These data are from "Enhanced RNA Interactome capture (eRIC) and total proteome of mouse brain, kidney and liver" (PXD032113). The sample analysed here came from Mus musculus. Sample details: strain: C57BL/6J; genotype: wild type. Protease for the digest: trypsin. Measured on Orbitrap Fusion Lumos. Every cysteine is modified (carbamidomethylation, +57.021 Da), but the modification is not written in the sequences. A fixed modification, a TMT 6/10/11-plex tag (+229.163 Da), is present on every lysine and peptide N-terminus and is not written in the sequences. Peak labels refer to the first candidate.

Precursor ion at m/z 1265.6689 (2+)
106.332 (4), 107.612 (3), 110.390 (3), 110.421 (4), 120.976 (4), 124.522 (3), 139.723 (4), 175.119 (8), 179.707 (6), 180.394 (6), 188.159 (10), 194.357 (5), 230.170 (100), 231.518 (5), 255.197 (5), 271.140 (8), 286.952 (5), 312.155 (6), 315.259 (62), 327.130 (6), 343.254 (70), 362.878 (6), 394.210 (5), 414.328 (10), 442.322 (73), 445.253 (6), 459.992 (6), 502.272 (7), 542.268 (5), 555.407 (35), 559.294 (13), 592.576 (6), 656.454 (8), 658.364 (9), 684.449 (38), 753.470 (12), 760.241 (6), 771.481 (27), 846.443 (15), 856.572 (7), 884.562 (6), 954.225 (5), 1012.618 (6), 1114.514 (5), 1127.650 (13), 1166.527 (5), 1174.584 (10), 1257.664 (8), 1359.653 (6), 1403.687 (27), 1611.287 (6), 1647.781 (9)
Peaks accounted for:
y1 175.12
whole tag 230.17
int(GVN) 271.14
a1 315.26
b1 343.25
a2 414.33
b2 442.32
y4 445.25
y5 502.27
y6-NH3 542.27
b3 555.41
y6 559.29
a4 656.45
y7 658.36
b4 684.45
b5-H2O 753.47
b5 771.48
y9 846.44
a6 856.57
b6 884.56
b7 1012.62
b8 1127.65
y12 1174.58
y14 1403.69
Call: IVLESLQDTQAQESTVGGGVNR
How sure: high
Monoisotopic mass: 2529.3237 Da
Precursor mass error: -0.2 ppm
Explained intensity: 79%
Bonds covered: 15 of 21
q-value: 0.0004
Species: Mus musculus
Residues the ladder does not order: T9-Q10, A11-E13, S14-T15, G19-N21